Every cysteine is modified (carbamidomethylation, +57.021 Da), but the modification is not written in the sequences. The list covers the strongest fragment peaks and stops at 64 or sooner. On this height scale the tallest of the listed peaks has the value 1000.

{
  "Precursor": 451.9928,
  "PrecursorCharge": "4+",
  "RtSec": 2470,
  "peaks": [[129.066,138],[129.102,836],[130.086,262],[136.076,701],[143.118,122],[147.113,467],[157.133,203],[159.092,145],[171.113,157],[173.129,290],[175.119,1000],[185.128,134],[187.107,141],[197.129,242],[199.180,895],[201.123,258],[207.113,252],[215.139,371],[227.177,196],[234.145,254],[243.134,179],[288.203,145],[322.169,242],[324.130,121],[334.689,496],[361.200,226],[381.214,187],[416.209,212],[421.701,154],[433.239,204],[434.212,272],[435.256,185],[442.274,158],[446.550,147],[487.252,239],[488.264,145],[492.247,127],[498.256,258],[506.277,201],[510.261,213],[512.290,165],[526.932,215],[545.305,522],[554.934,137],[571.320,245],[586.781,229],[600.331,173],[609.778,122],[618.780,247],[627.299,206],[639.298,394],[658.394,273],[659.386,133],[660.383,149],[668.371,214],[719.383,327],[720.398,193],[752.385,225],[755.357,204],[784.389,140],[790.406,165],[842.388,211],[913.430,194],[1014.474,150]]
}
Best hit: LILGAHSVTASGAEHWR
Est. probability: 99%
Could also be: none
Mods: none
Calculated mass: 1803.9380 Da
Matched intensity: 29%
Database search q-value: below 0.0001
Protein: Synaptotagmin-11 (SYT11, Q9BT88)
Protein positions: 396-412
Species: Homo sapiens
Observed mass: 1803.942 Da
Order taken from the database: L3-A5, H6-V8, G12-A13
Ion assignments:
| m/z | ion |
|---|---|
| 175.119 | y1+ |
| 361.200 | y2+ |
| 498.256 | y3+ |
| 627.299 | y4+ |
| 755.357 | y6+ |
| 842.388 | y7+ |
| 421.701 | y7++ |
| 913.430 | y8+ |
| 1014.474 | y9+ |
| 446.550 | y12+++ |
| 526.932 | y15+++ |
| 227.177 | b2+ |
| 545.305 | b12-H2O++ |
| 199.180 | a2+ |
| 159.092 | W immonium |

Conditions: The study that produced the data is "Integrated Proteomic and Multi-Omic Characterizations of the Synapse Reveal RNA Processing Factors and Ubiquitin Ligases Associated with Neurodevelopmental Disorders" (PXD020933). Species in the dataset: Homo sapiens and Mus musculus. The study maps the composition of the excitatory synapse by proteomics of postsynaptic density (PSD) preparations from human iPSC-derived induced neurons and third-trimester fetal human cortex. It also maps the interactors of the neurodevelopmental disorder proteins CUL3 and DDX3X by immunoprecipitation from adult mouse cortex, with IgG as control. Experimental condition: strain: hiPSC-derived induced neurons; material: induced neurons; time: 3 weeks; extract: postsynaptic density fraction. The proteins were cleaved with trypsin. MS2 spectra: HCD, acquired on Q Exactive.